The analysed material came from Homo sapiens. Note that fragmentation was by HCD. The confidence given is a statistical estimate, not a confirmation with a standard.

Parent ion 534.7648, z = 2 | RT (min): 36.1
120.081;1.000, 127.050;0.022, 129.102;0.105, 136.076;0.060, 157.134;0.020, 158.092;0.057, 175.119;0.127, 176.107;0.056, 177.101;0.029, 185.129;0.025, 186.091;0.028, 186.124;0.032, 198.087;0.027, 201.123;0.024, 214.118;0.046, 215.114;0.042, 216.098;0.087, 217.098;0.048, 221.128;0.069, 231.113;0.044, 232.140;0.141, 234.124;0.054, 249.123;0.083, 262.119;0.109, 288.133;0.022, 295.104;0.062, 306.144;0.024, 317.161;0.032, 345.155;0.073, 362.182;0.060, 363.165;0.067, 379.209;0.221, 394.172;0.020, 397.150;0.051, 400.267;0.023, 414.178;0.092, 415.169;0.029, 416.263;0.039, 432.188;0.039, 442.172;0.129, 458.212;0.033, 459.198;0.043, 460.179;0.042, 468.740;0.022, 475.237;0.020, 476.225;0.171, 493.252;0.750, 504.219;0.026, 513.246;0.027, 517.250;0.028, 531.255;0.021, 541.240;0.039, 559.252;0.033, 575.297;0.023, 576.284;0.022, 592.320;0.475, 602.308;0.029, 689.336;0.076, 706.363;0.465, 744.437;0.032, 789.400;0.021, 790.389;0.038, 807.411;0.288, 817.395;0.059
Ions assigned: y1 +R at 175.119; y2 +G at 232.140; y3 +F at 379.209; y4 +N at 493.252; y5 +V at 592.320; y6 +N at 706.363; y7 +T at 807.411; b3 +GGF at 262.119; b4 +T at 363.165; y1-NH3 at 158.092; y2-NH3 at 215.114; y3-NH3 at 362.182; y4-NH3 at 476.225; y5-NH3 at 575.297; y6-NH3 at 689.336; y7-H2O at 789.400; y7-NH3 at 790.389; y8-H2O^2+ at 468.740; b4-H2O at 345.155; b5-H2O at 459.198; b5-NH3 at 460.179; b6-NH3 at 559.252; a3 at 234.124; int NV-CO at 186.124; int TN-H2O at 198.087; int NV at 214.118; int TN at 216.098; int FT-CO at 221.128; int FT-H2O at 231.113; int FT at 249.123; int GFT-H2O at 288.133; int GFT at 306.144; immonium F at 120.081
Proposed sequence: GGFTNVNFGR
Posterior probability: 99%
Modified residues: none
Precursor error: +0.2 ppm
Bonds covered: 7 of 9
Protein match: DnaJ homolog subfamily B member 1 (DNAJB1, P25685)
Location: 139-148
Protein's organism: Homo sapiens
Measured neutral mass: 1067.515 Da